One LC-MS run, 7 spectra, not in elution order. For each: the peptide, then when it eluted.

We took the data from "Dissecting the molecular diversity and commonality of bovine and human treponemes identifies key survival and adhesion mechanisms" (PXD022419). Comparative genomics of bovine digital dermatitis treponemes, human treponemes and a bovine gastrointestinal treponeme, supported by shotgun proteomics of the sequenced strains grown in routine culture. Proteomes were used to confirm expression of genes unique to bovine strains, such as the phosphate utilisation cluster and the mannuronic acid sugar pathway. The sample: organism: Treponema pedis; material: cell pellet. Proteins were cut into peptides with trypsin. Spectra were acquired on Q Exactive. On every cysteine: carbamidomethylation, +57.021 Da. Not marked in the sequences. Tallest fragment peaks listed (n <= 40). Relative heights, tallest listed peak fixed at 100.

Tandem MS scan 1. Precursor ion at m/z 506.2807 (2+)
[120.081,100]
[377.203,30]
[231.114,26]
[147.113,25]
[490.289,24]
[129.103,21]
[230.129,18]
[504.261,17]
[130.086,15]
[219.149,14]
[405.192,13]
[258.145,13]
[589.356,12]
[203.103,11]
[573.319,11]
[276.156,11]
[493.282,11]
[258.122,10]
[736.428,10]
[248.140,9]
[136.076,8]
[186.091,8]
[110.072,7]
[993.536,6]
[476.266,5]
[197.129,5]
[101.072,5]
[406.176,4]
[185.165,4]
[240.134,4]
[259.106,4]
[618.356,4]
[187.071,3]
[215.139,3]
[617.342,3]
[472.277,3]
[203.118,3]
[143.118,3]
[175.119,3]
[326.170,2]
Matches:
1. QFFVITEK [confident]
Peak assignments: 101.072 -> a1 | 120.081 -> imm F | 129.103 -> y1-H2O | 130.086 -> y1-NH3 | 147.113 -> y1 | 197.129 -> int IT-H2O | 215.139 -> int IT | 248.140 -> a2 | 258.122 -> b2-H2O | 258.145 -> y2-H2O | 259.106 -> b2-NH3 | 276.156 -> y2 | 377.203 -> y3 | 405.192 -> b3-H2O | 406.176 -> b3-NH3 | 472.277 -> y4-H2O | 490.289 -> y4 | 504.261 -> b4-H2O | 589.356 -> y5 | 617.342 -> b5-H2O | 736.428 -> y6
Eluted at 44.6 min

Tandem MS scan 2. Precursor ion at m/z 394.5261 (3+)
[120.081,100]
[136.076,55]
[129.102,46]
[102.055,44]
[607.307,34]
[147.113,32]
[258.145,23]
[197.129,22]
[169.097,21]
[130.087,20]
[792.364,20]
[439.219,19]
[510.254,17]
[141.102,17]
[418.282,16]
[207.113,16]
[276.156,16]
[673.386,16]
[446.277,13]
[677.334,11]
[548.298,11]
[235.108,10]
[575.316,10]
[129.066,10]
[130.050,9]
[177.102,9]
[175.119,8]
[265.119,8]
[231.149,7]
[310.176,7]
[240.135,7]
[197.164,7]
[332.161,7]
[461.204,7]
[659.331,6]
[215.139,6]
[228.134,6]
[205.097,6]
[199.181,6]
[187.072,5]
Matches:
1. EIFDEMNKR [confident]
Peak assignments: 102.055 -> a1 | 120.081 -> imm F | 175.119 -> y1 | 215.139 -> a2 | 548.298 -> y4 | 659.331 -> y5-H2O | 677.334 -> y5 | 792.364 -> y6
Probably co-isolated: KLGFEPAYEK, 3+, precursor 394.55. Ions: 147.113 -> y1 | 276.156 -> y2 | 439.219 -> y3 | 446.277 -> b4 | 510.254 -> y4 | 575.316 -> b5 | 607.307 -> y5
Eluted at 31.8 min

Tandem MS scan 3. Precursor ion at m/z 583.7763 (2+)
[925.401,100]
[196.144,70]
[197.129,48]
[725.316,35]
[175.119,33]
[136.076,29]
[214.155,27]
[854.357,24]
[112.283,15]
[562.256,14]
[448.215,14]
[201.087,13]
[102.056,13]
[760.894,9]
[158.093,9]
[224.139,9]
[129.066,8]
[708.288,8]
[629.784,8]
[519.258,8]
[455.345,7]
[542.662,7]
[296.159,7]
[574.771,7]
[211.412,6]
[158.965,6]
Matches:
1. QLAEYNSGER [confident]
Peak assignments: 102.056 -> imm E | 136.076 -> imm Y | 158.093 -> y1-NH3 | 175.119 -> y1 | 201.087 -> int AE | 214.155 -> a2 | 224.139 -> b2-H2O | 296.159 -> b3-NH3 | 448.215 -> y4 | 562.256 -> y5 | 574.771 -> p-H2O 2+ | 708.288 -> y6-NH3 | 725.316 -> y6 | 854.357 -> y7 | 925.401 -> y8
Eluted at 22.4 min

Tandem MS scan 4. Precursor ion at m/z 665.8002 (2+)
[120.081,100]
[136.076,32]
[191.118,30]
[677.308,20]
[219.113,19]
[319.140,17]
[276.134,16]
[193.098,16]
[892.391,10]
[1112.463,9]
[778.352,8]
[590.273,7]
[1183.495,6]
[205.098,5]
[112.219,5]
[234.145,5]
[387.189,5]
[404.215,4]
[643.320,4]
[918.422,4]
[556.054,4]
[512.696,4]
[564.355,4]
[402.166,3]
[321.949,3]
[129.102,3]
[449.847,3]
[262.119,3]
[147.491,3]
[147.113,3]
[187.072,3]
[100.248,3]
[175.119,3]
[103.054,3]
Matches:
1. FAGYNTSGEQEK [confident]
Peak assignments: 120.081 -> imm F | 129.102 -> y1-H2O | 136.076 -> imm Y | 147.113 -> y1 | 187.072 -> int GE | 191.118 -> a2 | 219.113 -> b2 | 276.134 -> b3 | 387.189 -> y3-NH3 | 404.215 -> y3 | 590.273 -> y5 | 677.308 -> y6 | 778.352 -> y7 | 892.391 -> y8
Eluted at 25.3 min

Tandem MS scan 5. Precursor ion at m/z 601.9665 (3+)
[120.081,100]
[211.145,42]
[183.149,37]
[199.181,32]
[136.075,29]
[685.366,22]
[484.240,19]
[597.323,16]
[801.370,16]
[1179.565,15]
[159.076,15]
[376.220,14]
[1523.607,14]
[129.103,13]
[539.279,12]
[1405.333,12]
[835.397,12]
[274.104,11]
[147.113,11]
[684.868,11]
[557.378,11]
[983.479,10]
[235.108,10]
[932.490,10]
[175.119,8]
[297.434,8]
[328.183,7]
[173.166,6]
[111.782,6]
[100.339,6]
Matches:
1. TGDPLLTSAFDFYGATK [confident]
Peak assignments: 120.081 -> imm F | 129.103 -> y1-H2O | 136.075 -> imm Y | 147.113 -> y1 | 159.076 -> b2 | 183.149 -> int PL-CO | 211.145 -> int PL | 274.104 -> b3 | 376.220 -> y4 | 484.240 -> b5 | 539.279 -> y5 | 597.323 -> b6 | 801.370 -> y7
Eluted at 66.8 min

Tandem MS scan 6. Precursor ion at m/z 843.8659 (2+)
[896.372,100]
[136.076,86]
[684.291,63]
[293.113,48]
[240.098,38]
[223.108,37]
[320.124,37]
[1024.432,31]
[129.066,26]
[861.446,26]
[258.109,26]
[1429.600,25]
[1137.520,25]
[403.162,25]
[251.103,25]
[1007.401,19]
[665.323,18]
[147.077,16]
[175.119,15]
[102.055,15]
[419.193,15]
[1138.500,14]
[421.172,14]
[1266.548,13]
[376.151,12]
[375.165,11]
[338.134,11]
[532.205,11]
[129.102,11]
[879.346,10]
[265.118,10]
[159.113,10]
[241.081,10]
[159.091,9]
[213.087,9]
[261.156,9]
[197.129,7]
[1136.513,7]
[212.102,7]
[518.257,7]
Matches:
1. EQYEIQPDYWCR [confident]
Peak assignments: 102.055 -> a1 | 136.076 -> imm Y | 159.091 -> imm W | 175.119 -> y1 | 213.087 -> int PD | 240.098 -> b2-H2O | 241.081 -> b2-NH3 | 258.109 -> b2 | 265.118 -> int YE-CO | 293.113 -> int YE | 376.151 -> int PDY | 403.162 -> b3-H2O | 421.172 -> b3 | 532.205 -> b4-H2O | 684.291 -> y4 | 879.346 -> y6-NH3 | 896.372 -> y6 | 1007.401 -> y7-NH3 | 1024.432 -> y7 | 1137.520 -> y8 | 1266.548 -> y9
Probably co-isolated: SYSVICNPVFAGENK, 2+, precursor 842.90. Ions: 251.103 -> b2 | 261.156 -> y2 | 338.134 -> b3 | 518.257 -> y5 | 665.323 -> y6 | 861.446 -> y8
Eluted at 48.4 min

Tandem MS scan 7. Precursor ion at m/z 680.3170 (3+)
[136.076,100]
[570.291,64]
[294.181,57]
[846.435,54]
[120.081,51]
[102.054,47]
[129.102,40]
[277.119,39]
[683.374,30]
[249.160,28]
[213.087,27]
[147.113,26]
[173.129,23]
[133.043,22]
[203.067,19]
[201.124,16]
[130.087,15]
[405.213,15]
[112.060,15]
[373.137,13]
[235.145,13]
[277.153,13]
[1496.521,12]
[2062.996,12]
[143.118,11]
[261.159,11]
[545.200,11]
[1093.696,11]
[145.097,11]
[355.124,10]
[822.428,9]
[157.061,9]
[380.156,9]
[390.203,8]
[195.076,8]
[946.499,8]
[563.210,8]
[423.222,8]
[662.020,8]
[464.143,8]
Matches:
1. SDCTVETETAVYIFEFK [confident]
Peak assignments: 102.054 -> imm E | 120.081 -> imm F | 129.102 -> y1-H2O | 130.087 -> y1-NH3 | 133.043 -> imm C(cam) | 136.076 -> imm Y | 147.113 -> y1 | 173.129 -> int TV-CO | 201.124 -> int TV | 203.067 -> b2 | 261.159 -> int IF | 277.119 -> int FE | 277.153 -> y2-NH3 | 294.181 -> y2 | 390.203 -> int IFE | 405.213 -> y3-H2O | 423.222 -> y3 | 464.143 -> b4 | 545.200 -> b5-H2O | 563.210 -> b5 | 570.291 -> y4 | 683.374 -> y5 | 846.435 -> y6
Eluted at 66.4 min